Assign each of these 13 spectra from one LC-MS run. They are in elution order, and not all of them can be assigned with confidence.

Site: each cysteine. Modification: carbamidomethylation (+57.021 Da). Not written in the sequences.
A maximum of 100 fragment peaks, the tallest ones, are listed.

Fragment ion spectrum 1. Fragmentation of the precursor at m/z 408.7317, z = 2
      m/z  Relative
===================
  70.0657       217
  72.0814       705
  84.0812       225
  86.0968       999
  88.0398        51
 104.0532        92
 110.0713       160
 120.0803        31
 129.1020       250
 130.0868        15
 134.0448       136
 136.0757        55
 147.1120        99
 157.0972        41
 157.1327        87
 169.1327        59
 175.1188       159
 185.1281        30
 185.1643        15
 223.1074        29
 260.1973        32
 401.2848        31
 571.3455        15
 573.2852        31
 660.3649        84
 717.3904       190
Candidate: VGSGDLLR
Probability correct: 65%
Other candidates: VGAVQSQK (confidence 10%)
Peak identities (top candidate): 72.0814 Imm-V, 86.0968 Imm-L/I, 88.0398 Imm-D, 129.1020 a2, 157.0972 b2, 175.1188 y1, 401.2848 y3, 660.3649 y6, 717.3904 y7

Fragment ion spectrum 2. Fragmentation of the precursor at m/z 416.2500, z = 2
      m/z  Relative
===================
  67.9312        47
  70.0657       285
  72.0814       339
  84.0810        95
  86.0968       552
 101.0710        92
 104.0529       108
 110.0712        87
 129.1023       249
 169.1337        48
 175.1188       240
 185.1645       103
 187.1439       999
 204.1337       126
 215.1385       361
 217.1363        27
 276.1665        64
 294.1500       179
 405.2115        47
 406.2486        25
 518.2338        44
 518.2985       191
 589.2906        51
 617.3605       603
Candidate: TLVIETR
Probability correct: 90%
Chemical formula: C36H66N10O12; Error: -0.9 ppm; Explained intensity: 68%; Backbone bonds with an ion: 5 of 6; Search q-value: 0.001
Peak identities: 72.0814 Imm-V, 86.0968 Imm-L/I, 175.1188 y1, 187.1439 a2, 215.1385 b2, 276.1665 y2, 405.2115 y3, 518.2985 y4, 617.3605 y5

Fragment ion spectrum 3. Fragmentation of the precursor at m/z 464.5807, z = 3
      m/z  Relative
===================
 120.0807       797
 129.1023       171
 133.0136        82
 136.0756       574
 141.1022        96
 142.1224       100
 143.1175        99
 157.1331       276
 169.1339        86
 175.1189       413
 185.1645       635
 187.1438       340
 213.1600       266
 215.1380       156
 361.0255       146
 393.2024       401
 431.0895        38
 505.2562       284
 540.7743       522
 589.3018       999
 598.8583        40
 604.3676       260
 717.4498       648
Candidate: ITPASFTLDRDR
Probability correct: 65%
Other candidates: LTPASFTLDRDR (confidence 25%)
Peak identities (top candidate): 120.0807 Imm-F, 175.1189 y1, 187.1438 a2, 215.1380 b2, 393.2024 y10(3+), 505.2562 y8(2+), 540.7743 y9(2+), 589.3018 y10(2+)

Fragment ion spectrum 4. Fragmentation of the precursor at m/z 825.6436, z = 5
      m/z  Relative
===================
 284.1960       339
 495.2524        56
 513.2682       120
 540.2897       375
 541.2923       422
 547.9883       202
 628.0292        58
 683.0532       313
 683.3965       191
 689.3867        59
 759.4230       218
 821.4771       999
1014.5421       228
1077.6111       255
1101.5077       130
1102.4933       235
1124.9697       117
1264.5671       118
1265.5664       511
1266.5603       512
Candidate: unidentified

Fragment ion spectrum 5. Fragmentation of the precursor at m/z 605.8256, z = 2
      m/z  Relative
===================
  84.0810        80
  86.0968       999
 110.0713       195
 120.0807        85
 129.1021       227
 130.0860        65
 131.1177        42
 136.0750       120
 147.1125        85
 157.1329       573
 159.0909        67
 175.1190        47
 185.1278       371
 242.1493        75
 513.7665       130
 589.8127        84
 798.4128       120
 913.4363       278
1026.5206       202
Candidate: ALLDSSWKYK
Probability correct: 85%
Chemical formula: C57H87N13O16; Error: -2.3 ppm; Explained intensity: 86%; Backbone bonds with an ion: 4 of 9; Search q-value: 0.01
Peak identities: 84.0810 Imm-K-17, 86.0968 Imm-L/I, 129.1021 y1-18, 130.0860 y1-17, 136.0750 Imm-Y, 147.1125 y1, 157.1329 a2, 159.0909 Imm-W, 185.1278 b2, 513.7665 y8(2+), 798.4128 y6, 913.4363 y7, 1026.5206 y8

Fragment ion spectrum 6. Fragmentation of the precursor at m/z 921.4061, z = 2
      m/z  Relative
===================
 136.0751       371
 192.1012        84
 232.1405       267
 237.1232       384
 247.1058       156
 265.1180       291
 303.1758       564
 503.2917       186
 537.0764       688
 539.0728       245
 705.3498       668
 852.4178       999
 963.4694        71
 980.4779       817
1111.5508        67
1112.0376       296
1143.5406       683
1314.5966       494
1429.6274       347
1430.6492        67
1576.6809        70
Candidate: none found

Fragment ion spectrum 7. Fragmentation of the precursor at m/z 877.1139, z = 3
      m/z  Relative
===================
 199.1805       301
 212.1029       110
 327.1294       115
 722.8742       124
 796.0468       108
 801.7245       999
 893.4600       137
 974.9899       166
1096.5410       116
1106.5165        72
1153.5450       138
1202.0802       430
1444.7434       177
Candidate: LLPNDQYAAAQPIKNAEAWEATSK
Probability correct: 90%
Chemical formula: C117H181N31O38; Error: +0.6 ppm; Explained intensity: 96%; Backbone bonds with an ion: 7 of 23; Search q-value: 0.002
Peak identities: 199.1805 a2, 212.1029 internal PN, 327.1294 internal PND, 722.8742 y13(2+), 801.7245 y22(3+), 893.4600 y17(2+), 974.9899 y18(2+), 1096.5410 y20(2+), 1106.5165 y10, 1153.5450 y21(2+), 1202.0802 y22(2+), 1444.7434 y13

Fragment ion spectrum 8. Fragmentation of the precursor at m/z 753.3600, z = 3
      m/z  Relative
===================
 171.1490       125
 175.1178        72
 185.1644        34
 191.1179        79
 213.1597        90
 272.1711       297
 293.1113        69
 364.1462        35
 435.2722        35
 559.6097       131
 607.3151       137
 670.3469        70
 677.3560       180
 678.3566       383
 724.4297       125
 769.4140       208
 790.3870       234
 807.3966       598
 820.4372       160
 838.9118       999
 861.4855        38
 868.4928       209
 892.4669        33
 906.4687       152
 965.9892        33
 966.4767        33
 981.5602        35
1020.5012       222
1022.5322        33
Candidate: AFYEAPPQGFCEHPLLEPR
Probability correct: 90%
Chemical formula: C104H148N26O29S; Error: -2.0 ppm; Explained intensity: 45%; Backbone bonds with an ion: 7 of 18; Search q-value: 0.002
Peak identities: 175.1178 y1, 191.1179 a2, 272.1711 y2, 293.1113 internal YE, 364.1462 internal YEA, 724.4297 y6, 790.3870 y13(2+), 838.9118 y14(2+), 861.4855 y7, 1020.5012 y17(2+)

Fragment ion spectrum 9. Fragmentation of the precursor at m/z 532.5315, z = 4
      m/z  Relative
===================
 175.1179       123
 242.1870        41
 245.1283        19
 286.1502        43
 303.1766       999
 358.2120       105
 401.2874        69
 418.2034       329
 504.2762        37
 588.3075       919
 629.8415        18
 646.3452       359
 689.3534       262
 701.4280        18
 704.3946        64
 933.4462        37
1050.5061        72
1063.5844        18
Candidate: IKKPMNFGFLDFTGLDQR
Probability correct: 90%
Chemical formula: C98H151N25O26S; Error: -0.7 ppm; Explained intensity: 89%; Backbone bonds with an ion: 8 of 17; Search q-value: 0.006
Peak identities: 175.1179 y1, 242.1870 b2, 286.1502 y2-17, 303.1766 y2, 418.2034 y3, 588.3075 y5, 646.3452 b11(2+), 689.3534 y6, 933.4462 y8-18, 1063.5844 b9

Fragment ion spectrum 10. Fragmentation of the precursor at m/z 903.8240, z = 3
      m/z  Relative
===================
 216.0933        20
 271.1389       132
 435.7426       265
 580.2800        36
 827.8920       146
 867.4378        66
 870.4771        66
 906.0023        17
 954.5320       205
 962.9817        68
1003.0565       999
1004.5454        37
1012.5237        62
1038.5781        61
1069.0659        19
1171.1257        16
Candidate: GNVVYTAPPPSSGGVALAQLLGIKEDR
Probability correct: 60%
Peak identities: 271.1389 b3, 906.0023 y18(2+), 954.5320 y19(2+), 1003.0565 y20(2+), 1038.5781 y21(2+)

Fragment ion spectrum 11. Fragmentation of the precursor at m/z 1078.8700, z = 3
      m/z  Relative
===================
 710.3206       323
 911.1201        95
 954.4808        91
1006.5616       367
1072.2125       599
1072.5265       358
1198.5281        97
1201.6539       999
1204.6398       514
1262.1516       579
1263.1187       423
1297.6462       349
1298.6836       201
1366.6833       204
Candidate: unidentified

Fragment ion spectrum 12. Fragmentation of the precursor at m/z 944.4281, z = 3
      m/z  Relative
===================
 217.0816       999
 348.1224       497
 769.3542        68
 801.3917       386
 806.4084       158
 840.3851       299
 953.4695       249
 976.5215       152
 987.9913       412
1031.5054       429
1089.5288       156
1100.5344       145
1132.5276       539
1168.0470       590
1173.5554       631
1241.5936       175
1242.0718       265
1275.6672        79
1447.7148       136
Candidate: none found

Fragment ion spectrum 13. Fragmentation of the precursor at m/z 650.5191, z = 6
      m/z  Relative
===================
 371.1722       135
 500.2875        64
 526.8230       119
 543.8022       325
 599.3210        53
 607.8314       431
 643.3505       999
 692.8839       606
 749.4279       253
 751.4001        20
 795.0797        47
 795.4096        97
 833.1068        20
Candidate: QMGVPVHINIEEIRKPELDAMLVAQSVAQQLERR
Probability correct: 60%
Peak identities: 500.2875 y8(2+), 543.8022 y9(2+), 599.3210 y10-17(2+), 607.8314 y10(2+), 643.3505 y11(2+), 692.8839 y12(2+), 749.4279 y13(2+)

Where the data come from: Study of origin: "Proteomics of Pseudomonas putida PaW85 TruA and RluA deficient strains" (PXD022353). Sample from Pseudomonas putida KT2440. The digesting enzyme was trypsin. Spectra from LTQ Orbitrap XL.